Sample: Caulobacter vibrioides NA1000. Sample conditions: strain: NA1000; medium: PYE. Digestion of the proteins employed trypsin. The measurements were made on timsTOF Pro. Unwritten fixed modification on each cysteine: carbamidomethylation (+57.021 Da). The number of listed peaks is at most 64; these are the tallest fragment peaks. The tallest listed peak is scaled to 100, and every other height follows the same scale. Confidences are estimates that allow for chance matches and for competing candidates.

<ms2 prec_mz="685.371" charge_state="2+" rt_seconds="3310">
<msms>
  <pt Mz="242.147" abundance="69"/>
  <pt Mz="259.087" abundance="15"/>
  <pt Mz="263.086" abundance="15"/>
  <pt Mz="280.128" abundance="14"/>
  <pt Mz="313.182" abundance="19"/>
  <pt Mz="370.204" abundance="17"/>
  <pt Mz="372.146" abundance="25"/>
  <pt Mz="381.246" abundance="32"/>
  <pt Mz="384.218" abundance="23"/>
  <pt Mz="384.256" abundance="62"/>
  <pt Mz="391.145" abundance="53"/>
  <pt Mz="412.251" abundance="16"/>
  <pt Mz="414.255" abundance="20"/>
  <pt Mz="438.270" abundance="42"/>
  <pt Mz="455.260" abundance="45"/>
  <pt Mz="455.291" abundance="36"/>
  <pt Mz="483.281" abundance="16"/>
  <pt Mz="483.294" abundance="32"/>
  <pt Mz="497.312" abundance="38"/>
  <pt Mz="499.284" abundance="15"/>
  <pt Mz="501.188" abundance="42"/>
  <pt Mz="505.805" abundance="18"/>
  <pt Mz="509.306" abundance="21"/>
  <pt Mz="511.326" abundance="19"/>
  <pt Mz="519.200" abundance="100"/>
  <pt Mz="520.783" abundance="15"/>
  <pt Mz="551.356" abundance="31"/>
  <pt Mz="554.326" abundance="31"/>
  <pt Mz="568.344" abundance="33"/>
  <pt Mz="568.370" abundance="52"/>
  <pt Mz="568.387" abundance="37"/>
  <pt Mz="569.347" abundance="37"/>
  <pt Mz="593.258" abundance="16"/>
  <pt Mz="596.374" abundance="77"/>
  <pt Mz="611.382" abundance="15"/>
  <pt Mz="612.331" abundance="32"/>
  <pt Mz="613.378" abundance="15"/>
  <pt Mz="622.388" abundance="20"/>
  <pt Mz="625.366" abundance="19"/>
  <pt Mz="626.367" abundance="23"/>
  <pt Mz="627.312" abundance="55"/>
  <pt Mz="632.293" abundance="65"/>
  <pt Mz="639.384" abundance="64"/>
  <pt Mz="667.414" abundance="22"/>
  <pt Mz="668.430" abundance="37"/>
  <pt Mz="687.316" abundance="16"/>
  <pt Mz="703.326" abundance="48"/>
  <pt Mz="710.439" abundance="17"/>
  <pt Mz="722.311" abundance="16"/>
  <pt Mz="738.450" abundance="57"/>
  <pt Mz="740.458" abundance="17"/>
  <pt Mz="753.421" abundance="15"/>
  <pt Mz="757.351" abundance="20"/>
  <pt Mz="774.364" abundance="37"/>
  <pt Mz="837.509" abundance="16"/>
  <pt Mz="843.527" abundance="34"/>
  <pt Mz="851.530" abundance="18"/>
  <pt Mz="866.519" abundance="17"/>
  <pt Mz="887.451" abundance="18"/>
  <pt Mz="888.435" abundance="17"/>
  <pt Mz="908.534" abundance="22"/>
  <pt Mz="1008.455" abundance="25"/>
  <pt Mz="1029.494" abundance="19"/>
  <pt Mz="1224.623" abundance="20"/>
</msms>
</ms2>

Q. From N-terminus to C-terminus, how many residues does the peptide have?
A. Residues: 16.

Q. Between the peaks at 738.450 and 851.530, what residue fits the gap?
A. The peaks are 113.080 apart, matching leucine or isoleucine (L/I) with residue mass 113.084.

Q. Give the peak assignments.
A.
m/z 263.09: y2 +DE
m/z 391.15: y4 +AG
m/z 519.20: y6 +GA
m/z 632.29: y7 +L
m/z 703.33: y8 +A
m/z 774.36: y9 +A
m/z 887.45: y10 +L
m/z 242.15: b3 +GLA
m/z 412.25: b5 +VA
m/z 483.29: b6 +A
m/z 596.37: b7 +L
m/z 667.41: b8 +A
m/z 738.45: b9 +A
m/z 851.53: b10 +L
m/z 501.19: y6-H2O

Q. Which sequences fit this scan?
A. GLAVAALAALGAAGDE
Probability: 0.99

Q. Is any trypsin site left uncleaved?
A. None present.

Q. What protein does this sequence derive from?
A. Uncharacterized protein (CCNA_00519, A0A0H3C615), residues 244 to 259.

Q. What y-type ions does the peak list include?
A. y2, y4, y6, y7, y8, y9 and y10.